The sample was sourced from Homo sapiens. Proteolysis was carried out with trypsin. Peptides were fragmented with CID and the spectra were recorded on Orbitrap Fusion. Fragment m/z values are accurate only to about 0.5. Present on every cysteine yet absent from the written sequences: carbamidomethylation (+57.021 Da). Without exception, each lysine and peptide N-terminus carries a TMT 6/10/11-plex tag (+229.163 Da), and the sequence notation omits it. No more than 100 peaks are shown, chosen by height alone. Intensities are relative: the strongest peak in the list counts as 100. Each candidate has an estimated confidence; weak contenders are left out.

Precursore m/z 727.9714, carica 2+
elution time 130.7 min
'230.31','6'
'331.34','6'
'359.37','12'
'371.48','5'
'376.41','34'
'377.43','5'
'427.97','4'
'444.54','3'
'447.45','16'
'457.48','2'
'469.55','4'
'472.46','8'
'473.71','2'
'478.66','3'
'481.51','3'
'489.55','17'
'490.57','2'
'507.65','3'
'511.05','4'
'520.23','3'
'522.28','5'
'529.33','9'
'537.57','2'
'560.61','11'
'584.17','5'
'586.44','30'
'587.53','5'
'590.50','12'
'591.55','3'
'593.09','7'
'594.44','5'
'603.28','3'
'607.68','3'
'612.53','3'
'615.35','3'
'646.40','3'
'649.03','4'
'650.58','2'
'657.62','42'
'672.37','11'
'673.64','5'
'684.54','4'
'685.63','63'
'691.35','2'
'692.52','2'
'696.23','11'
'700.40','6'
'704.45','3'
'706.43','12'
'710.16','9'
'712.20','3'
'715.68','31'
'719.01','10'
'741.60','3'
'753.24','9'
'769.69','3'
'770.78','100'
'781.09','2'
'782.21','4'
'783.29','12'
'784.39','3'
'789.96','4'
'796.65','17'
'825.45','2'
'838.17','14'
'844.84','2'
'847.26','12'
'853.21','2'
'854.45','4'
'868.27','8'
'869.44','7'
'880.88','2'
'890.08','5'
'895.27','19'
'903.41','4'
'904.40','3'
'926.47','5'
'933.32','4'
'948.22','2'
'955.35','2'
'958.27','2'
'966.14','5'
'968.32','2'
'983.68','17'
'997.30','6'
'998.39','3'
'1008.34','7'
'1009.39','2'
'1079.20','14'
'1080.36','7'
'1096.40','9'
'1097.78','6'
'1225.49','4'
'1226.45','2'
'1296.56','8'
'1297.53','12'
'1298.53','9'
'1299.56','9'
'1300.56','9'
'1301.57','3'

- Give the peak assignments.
  y(1) +K: 376.41
y(2) +A: 447.45
y(3) +I: 560.61
y(4) +I: 673.64
y(5) +P: 770.78
y(8) +GGV: 983.68
b(1) +E: 359.37
b(2) +L: 472.46
b(3) +G: 529.33
b(4) +G: 586.44
b(5) +V: 685.63
a(1): 331.34
a(2): 444.54
precursor-H2O 2+: 719.01
y(1) 13C: 377.43
b(4) 13C: 587.53

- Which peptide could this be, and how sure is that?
  ELGGVPIIAK [confident]

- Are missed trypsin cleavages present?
  No missed cleavages.